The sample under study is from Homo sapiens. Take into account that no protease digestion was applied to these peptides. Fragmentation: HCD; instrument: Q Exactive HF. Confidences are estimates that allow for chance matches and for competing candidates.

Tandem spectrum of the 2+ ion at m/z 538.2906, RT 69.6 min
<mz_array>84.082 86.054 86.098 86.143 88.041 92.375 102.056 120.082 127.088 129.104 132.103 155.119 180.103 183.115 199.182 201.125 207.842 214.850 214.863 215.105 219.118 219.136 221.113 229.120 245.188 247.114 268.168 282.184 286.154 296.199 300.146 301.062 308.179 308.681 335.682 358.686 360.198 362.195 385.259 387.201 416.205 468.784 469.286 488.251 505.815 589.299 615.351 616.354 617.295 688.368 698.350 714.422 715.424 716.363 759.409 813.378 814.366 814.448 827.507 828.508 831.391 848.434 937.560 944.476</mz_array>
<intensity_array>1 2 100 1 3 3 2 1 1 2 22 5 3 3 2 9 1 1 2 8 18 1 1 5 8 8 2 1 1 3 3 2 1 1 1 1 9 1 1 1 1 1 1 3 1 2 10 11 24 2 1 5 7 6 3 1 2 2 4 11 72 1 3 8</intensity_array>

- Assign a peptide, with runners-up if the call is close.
  RETTEVDLL
P(correct): 99%
Runners-up: none

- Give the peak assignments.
  132.10 → y1
245.19 → y2
286.15 → b2
387.20 → b3
488.25 → b4
617.30 → b5
716.36 → b6
358.69 → b6++
831.39 → b7
944.48 → b8
300.15 → b5-H2O++
698.35 → b6-H2O
813.38 → b7-H2O
814.37 → b7-NH3
589.30 → a5
688.37 → a6
201.13 → internal EV-CO
215.11 → internal VD
229.12 → internal EV
86.10 → imm. L/I
88.04 → imm. D
102.06 → imm. E